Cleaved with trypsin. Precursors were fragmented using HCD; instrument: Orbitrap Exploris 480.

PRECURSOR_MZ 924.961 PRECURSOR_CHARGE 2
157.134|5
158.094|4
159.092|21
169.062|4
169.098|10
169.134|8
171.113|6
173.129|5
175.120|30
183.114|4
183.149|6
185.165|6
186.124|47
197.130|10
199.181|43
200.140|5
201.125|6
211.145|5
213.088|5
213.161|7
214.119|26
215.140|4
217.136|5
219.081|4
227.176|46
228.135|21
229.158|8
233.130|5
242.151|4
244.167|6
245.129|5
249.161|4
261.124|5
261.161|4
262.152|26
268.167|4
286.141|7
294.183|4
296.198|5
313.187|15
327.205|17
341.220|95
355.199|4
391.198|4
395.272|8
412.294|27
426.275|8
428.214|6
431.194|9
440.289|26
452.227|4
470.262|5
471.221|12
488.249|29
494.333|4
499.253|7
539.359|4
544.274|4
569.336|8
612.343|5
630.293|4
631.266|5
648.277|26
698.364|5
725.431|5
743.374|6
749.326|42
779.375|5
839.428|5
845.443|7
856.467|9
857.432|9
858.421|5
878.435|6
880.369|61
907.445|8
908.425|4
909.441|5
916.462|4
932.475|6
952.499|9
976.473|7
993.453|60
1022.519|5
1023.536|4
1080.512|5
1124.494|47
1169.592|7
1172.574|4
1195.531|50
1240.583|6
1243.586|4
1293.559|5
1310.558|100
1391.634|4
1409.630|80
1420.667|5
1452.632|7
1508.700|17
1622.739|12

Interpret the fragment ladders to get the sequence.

The precursor ion (m/z 924.961, charge 2+) has a neutral mass of 1847.907 Da.

For the y series, read from the C-terminus and start from water plus a proton (19.018):
y1 175.120: +156.102 = R
y2 262.152: +87.032 = S
y3 391.198: +129.046 = E
y4 488.249: +97.051 = P
y5 648.277: +160.028 = C(+57.02)
y6 749.326: +101.049 = T
y7 880.369: +131.043 = M
y8 993.453: +113.084 = L/I
y9 1124.494: +131.041 = M
y10 1195.531: +71.037 = A
y11 1310.558: +115.027 = D
y12 1409.630: +99.072 = V
y13 1508.700: +99.070 = V
y14 1622.739: +114.039 = N
MH+ minus the last y ion: 226.18 = a mass that would fit L/I + L/I

Starting from a proton (1.007), the b series reads from the N-terminus:
b2 227.176: +226.169 = a mass that would fit L/I + L/I
b3 341.220: +114.044 = N
b4 440.289: +99.069 = V
b5 539.359: +99.070 = V
b(n) 856.467: +317.108 = a gap that fits M + W (order open)

The steps fix {226.169}NVVDAMLMTC[Carbamidomethyl]PESR, where a mass stands for residues that they leave open. I and L are not distinguished.

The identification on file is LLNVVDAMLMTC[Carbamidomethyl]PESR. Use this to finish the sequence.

226.169 Da is LL, whose residues add up to 226.168.
Peptide mass: 1847.894 Da (calculated).

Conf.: 90%
Peak labels:
175.12 y1
262.15 y2
391.20 y3
488.25 y4
648.28 y5
749.33 y6
880.37 y7
993.45 y8
1124.49 y9
1195.53 y10
1310.56 y11
1409.63 y12
1508.70 y13
1622.74 y14
227.18 b2
341.22 b3
440.29 b4
539.36 b5
856.47 b8
158.09 y1-NH3
471.22 y4-NH3
199.18 a2
412.29 a4
186.12 NV-CO internal
200.14 LN-CO internal
214.12 NV internal
228.14 LN internal
286.14 VDA internal
313.19 NVV internal
327.21 LNV internal
426.28 LNVV internal
428.21 NVVD internal